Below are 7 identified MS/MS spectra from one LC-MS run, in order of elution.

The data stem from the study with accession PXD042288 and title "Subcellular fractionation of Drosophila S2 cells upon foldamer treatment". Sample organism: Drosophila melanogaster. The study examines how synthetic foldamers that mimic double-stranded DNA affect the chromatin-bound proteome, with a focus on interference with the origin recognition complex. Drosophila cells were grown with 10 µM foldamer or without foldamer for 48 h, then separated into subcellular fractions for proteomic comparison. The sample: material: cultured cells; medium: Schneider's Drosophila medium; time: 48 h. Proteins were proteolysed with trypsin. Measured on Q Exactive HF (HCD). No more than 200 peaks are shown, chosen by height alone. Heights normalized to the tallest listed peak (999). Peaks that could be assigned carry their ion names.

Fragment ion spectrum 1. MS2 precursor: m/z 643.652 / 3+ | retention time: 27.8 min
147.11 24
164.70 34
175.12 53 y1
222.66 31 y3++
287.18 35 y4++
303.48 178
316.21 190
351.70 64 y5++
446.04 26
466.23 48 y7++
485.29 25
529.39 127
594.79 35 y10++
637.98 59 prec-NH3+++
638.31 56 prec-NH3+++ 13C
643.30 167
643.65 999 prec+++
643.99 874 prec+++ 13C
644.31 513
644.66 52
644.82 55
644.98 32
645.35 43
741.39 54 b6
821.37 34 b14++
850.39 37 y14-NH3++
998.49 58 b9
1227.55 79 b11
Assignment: LVRDQEGAENDEERIR
Posterior probability: 90%
Molecular formula: C77H129N27O31
Intensity explained: 63%
Protein's organism: Drosophila melanogaster

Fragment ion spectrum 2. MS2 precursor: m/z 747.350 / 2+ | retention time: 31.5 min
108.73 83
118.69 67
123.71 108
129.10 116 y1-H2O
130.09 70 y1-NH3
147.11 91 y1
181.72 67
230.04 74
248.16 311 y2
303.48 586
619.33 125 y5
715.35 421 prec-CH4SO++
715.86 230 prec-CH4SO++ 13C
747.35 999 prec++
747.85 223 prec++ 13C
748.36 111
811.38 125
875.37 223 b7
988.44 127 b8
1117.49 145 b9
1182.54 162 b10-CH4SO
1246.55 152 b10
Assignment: DRNNM[+15.9949]LDLEETK
Posterior probability: 90%
Molecular formula: C59H100N18O25S
Intensity explained: 74%
Protein's organism: Drosophila melanogaster

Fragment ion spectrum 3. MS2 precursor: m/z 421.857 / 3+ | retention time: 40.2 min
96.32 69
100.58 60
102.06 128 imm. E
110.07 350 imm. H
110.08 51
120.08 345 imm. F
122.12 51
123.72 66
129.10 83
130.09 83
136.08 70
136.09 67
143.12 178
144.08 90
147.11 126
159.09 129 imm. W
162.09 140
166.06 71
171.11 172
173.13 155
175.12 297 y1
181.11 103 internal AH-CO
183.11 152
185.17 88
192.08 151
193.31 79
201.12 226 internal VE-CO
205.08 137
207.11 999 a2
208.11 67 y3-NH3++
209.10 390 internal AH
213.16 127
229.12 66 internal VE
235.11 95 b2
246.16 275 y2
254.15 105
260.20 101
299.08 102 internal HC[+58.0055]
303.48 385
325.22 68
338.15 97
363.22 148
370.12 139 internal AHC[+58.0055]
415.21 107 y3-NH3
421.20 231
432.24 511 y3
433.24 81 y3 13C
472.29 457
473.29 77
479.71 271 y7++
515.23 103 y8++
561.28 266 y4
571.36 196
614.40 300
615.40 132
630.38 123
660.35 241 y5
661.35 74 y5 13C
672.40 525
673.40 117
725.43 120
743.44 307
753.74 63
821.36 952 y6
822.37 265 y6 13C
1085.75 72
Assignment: SFAHC[+58.0055]VEWAR
Posterior probability: 90%
Protein's organism: Drosophila melanogaster

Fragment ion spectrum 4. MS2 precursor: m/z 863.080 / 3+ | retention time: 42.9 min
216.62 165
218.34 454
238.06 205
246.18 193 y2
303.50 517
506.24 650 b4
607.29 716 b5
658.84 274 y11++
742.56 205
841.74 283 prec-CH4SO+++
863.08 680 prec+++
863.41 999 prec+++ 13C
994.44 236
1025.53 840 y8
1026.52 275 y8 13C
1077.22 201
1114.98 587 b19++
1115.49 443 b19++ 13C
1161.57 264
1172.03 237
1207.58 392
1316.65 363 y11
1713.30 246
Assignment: RSFDTPPPPM[+15.9949]EPGHPYYENIVK
Posterior probability: 90%
Molecular formula: C118H171N29O35S
Intensity explained: 67%

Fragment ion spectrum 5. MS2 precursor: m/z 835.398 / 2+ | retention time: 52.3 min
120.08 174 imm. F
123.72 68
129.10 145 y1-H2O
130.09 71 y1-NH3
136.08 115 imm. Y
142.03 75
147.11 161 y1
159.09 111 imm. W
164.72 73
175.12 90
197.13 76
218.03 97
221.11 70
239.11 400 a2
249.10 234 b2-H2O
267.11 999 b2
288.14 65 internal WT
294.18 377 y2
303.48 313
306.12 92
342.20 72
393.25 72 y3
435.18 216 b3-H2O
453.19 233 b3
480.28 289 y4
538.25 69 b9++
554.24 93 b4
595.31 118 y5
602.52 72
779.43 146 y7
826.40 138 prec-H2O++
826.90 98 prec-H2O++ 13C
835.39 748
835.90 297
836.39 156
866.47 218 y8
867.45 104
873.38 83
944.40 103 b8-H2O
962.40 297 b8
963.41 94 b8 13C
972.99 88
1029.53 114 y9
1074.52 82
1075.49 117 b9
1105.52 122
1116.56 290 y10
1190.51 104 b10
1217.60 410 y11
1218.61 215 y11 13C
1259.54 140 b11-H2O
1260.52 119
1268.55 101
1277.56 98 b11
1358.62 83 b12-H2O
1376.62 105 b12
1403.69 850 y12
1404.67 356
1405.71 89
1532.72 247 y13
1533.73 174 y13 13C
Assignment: HEWTSYSAIDSVFK
Posterior probability: 99%
Molecular formula: C77H108N18O24
Intensity explained: 70%
Protein's organism: Drosophila melanogaster

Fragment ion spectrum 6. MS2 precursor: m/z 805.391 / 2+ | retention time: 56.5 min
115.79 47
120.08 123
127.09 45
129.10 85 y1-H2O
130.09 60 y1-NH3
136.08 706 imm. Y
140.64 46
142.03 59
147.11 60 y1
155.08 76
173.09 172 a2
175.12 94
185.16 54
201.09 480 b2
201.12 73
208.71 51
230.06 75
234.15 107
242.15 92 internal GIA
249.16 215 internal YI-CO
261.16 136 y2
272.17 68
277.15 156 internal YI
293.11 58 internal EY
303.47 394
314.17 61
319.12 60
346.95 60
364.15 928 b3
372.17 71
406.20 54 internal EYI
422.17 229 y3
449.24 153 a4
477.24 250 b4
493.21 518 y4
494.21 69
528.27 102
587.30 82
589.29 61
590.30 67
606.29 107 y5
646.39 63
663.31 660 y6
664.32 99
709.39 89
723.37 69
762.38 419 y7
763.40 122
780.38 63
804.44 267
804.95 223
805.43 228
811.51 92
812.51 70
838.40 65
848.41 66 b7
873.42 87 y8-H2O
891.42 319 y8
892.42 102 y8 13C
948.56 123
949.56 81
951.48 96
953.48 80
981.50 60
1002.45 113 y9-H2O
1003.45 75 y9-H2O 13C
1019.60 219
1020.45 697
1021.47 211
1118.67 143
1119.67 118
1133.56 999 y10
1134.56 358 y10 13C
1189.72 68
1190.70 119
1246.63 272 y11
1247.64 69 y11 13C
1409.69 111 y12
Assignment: AEYILEEVGIAC[+58.0055]NK
Posterior probability: 90%
Probably mixed in: GPYTAVAHALEIIPR (2+), giving b2 155.08, y1 175.12, y2 272.17, y7 811.51, y8 948.56, y9 1019.60, y10 1118.67

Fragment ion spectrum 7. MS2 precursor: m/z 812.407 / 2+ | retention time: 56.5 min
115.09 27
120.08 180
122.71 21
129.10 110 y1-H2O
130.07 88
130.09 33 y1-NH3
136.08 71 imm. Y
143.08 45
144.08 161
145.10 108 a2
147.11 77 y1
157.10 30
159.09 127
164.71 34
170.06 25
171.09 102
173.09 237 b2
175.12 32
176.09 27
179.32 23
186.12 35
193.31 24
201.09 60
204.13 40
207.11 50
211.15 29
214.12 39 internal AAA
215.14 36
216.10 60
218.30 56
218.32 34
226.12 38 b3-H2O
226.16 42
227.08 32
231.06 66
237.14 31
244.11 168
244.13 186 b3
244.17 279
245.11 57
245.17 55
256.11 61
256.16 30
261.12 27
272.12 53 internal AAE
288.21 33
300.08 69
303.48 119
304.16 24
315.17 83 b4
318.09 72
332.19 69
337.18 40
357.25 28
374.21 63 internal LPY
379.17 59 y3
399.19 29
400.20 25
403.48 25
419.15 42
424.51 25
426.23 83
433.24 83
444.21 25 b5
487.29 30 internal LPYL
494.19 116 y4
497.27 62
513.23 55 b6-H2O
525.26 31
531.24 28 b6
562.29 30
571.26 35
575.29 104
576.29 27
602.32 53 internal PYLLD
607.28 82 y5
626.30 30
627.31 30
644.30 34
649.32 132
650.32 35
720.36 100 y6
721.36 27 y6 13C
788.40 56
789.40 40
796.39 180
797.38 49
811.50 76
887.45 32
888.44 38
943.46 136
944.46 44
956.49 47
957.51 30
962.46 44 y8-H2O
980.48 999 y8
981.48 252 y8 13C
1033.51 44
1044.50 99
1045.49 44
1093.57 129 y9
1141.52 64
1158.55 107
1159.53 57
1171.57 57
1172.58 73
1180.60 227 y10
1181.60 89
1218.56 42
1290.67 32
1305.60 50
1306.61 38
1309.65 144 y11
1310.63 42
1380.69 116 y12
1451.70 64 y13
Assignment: TAAAESLPYLLDC[+58.0055]AK
Posterior probability: 90%
Protein's organism: Drosophila melanogaster